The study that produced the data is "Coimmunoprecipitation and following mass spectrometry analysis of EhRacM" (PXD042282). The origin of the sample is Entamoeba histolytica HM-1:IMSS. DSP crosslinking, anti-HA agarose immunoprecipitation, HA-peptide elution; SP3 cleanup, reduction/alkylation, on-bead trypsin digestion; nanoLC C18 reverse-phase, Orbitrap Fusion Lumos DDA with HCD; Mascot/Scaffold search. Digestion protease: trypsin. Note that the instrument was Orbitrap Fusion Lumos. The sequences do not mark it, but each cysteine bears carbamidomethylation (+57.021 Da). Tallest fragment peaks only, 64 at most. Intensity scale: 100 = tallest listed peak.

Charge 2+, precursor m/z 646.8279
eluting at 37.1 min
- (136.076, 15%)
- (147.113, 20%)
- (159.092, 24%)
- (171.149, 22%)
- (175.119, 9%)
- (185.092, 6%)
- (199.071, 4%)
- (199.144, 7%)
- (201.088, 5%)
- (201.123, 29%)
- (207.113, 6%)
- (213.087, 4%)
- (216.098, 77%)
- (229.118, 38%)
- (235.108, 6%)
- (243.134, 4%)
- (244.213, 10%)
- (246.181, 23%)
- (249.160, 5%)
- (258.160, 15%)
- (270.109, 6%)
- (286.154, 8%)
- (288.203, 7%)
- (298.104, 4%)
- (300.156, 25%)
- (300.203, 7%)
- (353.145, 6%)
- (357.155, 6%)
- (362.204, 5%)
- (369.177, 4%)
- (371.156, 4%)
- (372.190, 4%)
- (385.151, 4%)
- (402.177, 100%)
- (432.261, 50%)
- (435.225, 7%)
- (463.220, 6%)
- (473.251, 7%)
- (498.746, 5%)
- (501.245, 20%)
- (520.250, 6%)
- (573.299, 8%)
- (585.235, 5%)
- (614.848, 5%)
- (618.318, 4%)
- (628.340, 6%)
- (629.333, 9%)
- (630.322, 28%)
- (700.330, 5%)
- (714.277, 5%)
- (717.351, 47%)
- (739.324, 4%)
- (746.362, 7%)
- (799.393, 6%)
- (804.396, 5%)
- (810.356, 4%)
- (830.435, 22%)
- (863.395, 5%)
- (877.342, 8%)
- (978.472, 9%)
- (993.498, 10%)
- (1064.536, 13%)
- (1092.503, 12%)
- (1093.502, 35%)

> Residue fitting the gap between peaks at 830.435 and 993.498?
Observed 163.063, residue mass 163.063, matched to tyrosine (Y).

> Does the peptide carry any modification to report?
No modifications to list.

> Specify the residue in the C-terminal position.
Lysine, written K.

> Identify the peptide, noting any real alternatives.
VEAYISGPNNTK
Match confidence: 0.99

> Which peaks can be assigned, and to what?
147.11 y1 | 362.20 y3 | 573.30 y5 | 630.32 y6 | 717.35 y7 | 830.44 y8 | 993.50 y9 | 1064.54 y10 | 229.12 b2 | 300.16 b3 | 463.22 b4 | 700.33 y7-NH3 | 799.39 b8-H2O | 201.12 a2 | 435.23 a4 | 136.08 Y immonium

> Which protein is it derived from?
Actin, putative (EHI_008780, C4M0P2), residues 231 to 242.